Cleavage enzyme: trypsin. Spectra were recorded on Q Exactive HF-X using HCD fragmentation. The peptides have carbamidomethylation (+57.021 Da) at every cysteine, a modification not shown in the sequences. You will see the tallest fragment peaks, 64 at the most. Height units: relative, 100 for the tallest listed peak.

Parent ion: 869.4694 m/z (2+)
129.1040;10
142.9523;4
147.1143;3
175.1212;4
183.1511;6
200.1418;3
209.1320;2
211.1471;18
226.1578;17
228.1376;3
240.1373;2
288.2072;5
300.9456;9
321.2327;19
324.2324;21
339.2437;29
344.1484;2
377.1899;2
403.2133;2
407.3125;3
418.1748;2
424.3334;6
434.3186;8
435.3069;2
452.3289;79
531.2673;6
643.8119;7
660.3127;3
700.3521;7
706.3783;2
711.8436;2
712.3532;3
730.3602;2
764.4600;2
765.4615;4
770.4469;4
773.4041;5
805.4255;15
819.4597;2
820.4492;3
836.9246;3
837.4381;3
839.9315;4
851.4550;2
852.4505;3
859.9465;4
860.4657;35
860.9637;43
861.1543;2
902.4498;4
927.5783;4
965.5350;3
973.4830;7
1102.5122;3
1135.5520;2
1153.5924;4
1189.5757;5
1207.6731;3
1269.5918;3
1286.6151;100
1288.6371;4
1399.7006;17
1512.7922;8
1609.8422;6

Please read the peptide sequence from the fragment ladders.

The 2+ precursor at m/z 869.4694 corresponds to a neutral mass of 1736.924 Da.

y ions in order from the C-terminus, measured from water plus a proton (19.018):
y1 175.1212: +156.1034 = R
y3 403.2133: +228.0921 = tentatively D + L/I, or E + V, or M + P, or N + N, order unknown
y4 531.2673: +128.0540 = Q
y5 660.3127: +129.0454 = E
y6 773.4041: +113.0914 = L/I
y7 902.4498: +129.0457 = E
y8 973.4830: +71.0332 = A
y(n) 1286.6151: +313.1321 = an unread stretch
y(n) 1399.7006: +113.0855 = L/I
y(n) 1512.7922: +113.0916 = L/I
y(n) 1609.8422: +97.0500 = P
From the final y ion to the whole peptide (MH+): 128.09 = K

The b ladder begins at 1.007 (a proton) and is read from the N-terminus:
b2 226.1578: +225.1505 = tentatively K + P, order unknown
b3 339.2437: +113.0859 = L/I
b4 452.3289: +113.0852 = L/I
b(n) 765.4615: +313.1326 = an unread stretch
b(n) 965.5350: +200.0735 = tentatively A + E, order unknown
b(n) 1207.6731: +242.1381 = tentatively E + L/I, or K + N, order unknown

Reading, N- to C-terminus: KPLL<313.1326>AELEQ<228.0921>R (unresolved stretches are given as masses). Leu and Ile weigh the same, so both are written L.

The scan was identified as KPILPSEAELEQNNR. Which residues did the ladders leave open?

313.1326: PSE, 313.127 by calculation
228.0921: NN, 228.086 by calculation
Its calculated mass is 1736.906 Da, and the precursor gives 1736.924.

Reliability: 99%
Fragment annotation:
m/z 175.1212: y1
m/z 183.1511: int. PI-CO
m/z 209.1320: b2-NH3
m/z 211.1471: int. PI
m/z 226.1578: b2
m/z 321.2327: b3-H2O
m/z 324.2324: int. PIL
m/z 339.2437: b3
m/z 403.2133: y3
m/z 424.3334: a4
m/z 434.3186: b4-H2O
m/z 435.3069: b4-NH3
m/z 452.3289: b4
m/z 531.2673: y4
m/z 643.8119: y11++
m/z 660.3127: y5
m/z 700.3521: y12++
m/z 765.4615: b7
m/z 773.4041: y6
m/z 805.4255: y14++
m/z 860.4657: precursor-H2O++
m/z 860.9637: precursor-NH3++
m/z 902.4498: y7
m/z 965.5350: b9
m/z 973.4830: y8
m/z 1207.6731: b11
m/z 1269.5918: y11-NH3
m/z 1286.6151: y11
m/z 1399.7006: y12
m/z 1512.7922: y13
m/z 1609.8422: y14